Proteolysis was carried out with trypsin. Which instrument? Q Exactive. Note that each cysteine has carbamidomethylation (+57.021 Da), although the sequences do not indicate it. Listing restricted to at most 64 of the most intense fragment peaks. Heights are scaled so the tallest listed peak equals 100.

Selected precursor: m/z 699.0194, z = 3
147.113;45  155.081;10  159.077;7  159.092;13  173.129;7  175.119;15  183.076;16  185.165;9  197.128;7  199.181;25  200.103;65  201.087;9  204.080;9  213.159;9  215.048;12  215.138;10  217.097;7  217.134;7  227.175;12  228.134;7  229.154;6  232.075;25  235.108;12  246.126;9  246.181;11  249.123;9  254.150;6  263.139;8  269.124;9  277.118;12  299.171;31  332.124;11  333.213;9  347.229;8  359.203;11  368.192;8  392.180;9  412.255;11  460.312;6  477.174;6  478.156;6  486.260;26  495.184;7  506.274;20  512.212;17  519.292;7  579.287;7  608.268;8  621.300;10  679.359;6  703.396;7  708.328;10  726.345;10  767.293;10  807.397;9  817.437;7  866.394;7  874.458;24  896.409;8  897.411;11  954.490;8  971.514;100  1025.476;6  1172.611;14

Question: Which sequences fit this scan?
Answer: AQVLYDFSAEPGNNELTVK - high, 99%

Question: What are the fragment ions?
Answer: 147.113 [y1], 246.181 [y2], 347.229 [y3], 460.312 [y4], 703.396 [y6], 817.437 [y7], 874.458 [y8], 971.514 [y9], 486.260 [y9^2], 200.103 [b2], 299.171 [b3], 412.255 [b4], 229.154 [y2-NH3], 954.490 [y9-NH3], 621.300 [y12-NH3^2], 183.076 [b2-NH3], 155.081 [int. PG], 159.077 [int. SA], 185.165 [int. VL-CO], 197.128 [int. LT-H2O], 201.087 [int. AE], 213.159 [int. VL], 215.138 [int. LT], 217.097 [int. FS-H2O], 228.134 [int. QV], 235.108 [int. FS], 269.124 [int. PGN], 392.180 [int. LYD], 512.212 [int. PGNNE]

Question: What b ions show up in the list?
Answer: b2, b3 and b4.

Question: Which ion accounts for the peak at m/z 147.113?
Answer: That's y1 at m/z 147.113, in other words the last residue (K), charge 1+.